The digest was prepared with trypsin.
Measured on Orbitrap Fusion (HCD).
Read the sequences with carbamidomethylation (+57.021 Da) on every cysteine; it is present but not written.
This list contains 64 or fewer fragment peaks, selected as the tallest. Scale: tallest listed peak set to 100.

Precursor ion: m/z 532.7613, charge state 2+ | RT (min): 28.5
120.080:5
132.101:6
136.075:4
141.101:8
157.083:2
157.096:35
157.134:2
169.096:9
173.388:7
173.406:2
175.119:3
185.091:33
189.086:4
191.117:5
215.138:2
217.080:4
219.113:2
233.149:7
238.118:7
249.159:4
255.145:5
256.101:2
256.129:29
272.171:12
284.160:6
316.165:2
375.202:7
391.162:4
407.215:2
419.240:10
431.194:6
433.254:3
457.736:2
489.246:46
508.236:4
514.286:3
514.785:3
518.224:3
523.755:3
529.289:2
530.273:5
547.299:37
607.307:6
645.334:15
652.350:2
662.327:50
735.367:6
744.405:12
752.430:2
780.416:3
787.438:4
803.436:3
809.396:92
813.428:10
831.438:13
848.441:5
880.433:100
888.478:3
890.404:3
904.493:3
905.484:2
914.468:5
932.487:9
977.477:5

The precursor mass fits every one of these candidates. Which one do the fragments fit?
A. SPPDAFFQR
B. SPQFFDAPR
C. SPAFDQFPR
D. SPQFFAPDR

SPAFDQFPR, labeled C. Totals of matched b and y ions: 6 for A, 7 for B, 13 for C and 6 for D.

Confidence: 0.99
Fragment assignments: 880.433 y(7)+; 809.396 y(6)+; 662.327 y(5)+; 489.246 y(8)++; 547.299 y(4)+; 157.096 a(2)+; 185.091 b(2)+; 256.129 b(3)+; 272.171 y(2)+; 419.240 y(3)+; 169.096 int PA; 141.101 int PA-CO; 238.118 b(3)-H2O+; 431.194 int PAFD; 530.273 y(4)-NH3+; 120.080 Imm-F; 191.117 int AF-CO; 977.477 y(8)+; 255.145 y(2)-NH3+; 391.162 int FDQ; 518.224 b(5)+; 175.119 y(1)+; 523.755 parent-H2O++; 890.404 b(8)+; 529.289 y(4)-H2O+; 316.165 int PAF; 219.113 int AF